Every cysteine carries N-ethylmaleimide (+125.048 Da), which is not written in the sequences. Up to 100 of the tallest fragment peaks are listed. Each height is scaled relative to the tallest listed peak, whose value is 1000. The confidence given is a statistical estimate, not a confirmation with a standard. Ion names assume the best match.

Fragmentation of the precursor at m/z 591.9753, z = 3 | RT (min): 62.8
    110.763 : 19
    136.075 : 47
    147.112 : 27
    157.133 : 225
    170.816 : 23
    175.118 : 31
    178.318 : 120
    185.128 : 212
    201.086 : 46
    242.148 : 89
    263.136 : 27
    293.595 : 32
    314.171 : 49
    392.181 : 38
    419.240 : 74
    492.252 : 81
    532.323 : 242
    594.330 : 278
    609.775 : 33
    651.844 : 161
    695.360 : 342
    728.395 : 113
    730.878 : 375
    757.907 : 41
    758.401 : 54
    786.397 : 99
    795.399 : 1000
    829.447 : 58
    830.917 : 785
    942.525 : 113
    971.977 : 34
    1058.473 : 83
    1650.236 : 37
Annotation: a2 = 157.13, y1 = 175.12, b2 = 185.13, internal-AE = 201.09, b3 = 314.17, b8-NH3++ = 392.18, y3 = 419.24, y4 = 532.32, y10++ = 594.33, y11++ = 651.84, y12++ = 695.36, y13++ = 730.88, y14-H2O++ = 786.40, y14++ = 795.40, y15++ = 830.92
Candidate sequences:
1. IAEASN[+0.9840]GRVEVDIPFR 99%
Calculated monoisotopic mass: 1772.9057 Da
Precursor mass error: -0.9 ppm
Explained intensity: 79%
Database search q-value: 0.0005
Neutral mass: 1772.904 Da
Order taken from the database: G7-D12, P14-F15

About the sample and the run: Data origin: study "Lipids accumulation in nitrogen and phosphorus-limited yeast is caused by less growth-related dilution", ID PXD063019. Species in the dataset: Yarrowia lipolytica and Rhodotorula toruloides. The sample: strain: IFO0880; material: cells; method: label-free data-dependent acquisition, Orbitrap Fusion Lumos. Peptides were generated by digestion with trypsin. Tandem mass spectra were obtained by HCD.